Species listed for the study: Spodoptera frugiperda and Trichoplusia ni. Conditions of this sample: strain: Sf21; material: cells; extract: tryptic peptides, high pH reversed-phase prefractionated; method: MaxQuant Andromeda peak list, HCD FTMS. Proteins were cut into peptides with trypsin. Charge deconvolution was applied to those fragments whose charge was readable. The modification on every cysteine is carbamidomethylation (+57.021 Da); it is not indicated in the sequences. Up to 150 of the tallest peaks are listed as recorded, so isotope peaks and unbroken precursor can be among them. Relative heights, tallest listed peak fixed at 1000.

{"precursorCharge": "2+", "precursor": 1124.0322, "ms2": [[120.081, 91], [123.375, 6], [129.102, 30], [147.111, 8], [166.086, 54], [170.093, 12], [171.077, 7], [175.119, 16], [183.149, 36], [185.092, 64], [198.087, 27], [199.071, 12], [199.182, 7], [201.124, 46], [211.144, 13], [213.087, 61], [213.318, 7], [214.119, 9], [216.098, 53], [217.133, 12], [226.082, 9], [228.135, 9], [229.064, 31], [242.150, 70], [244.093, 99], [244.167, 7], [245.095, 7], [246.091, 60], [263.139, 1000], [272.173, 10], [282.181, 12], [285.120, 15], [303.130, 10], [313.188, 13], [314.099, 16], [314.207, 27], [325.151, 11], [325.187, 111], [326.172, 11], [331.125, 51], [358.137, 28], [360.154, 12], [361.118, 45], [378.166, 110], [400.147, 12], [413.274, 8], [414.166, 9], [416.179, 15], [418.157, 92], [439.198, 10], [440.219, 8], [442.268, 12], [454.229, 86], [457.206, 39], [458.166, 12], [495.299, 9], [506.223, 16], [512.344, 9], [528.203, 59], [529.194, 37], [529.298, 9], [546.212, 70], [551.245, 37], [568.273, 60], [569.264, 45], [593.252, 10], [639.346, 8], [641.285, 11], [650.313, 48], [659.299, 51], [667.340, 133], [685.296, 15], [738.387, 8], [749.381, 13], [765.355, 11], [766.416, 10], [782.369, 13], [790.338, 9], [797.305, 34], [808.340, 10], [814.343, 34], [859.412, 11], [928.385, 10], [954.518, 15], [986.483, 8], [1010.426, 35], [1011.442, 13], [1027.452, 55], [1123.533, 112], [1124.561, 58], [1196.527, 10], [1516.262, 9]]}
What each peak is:
mz,ion
166.086,y1+ +F
263.139,y2+ +P
378.166,y3+ +D
506.223,y4+ +Q
593.252,y5+ +S
808.340,y7+ +QS
246.091,b2+ +NM
361.118,b3+ +D
458.166,b4+ +P
685.296,b6+ +LN
814.343,b7+ +E
928.385,b8+ +N
1027.452,b9+ +V
360.154,y3-H2O+
790.338,y7-H2O+
229.064,b2-NH3+
797.305,b7-NH3+
1010.426,b9-NH3+
1196.527,b11-NH3+
183.149,internal-PL-CO
185.092,internal-DP-CO
198.087,internal-QS-H2O
201.124,internal-SL
211.144,internal-PL
213.087,internal-DP
214.119,internal-NV
216.098,internal-QS
226.082,internal-NE-H2O
228.135,internal-LN
242.150,internal-LQ
244.093,internal-NE
285.120,internal-QSS-H2O
303.130,internal-QSS
313.188,internal-NVV
314.207,internal-SLL
325.187,internal-PLN
326.172,internal-DPL
331.125,internal-SQD
358.137,internal-NEN
413.274,internal-VSLL
418.157,internal-SSQD
442.268,internal-SLLQ
454.229,internal-PLNE
457.206,internal-NENV
568.273,internal-PLNEN
667.340,internal-PLNENV
120.081,immonium F
245.095,internal-NE iso1
Candidate peptides:
* NMDPLNENVVSLLQSSQDPF, probability 0.99
Modified residues: none | Elemental formula: C96H151N25O35S | Theoretical neutral mass: 2246.0525 Da | Error: -1.2 ppm | Intensity explained: 76% | Bond coverage: 13 of 19 | Specificity: one end was not made by the enzyme | Stretches of unproven order: N1-M2, L5-N6, V10-L13, Q14-S15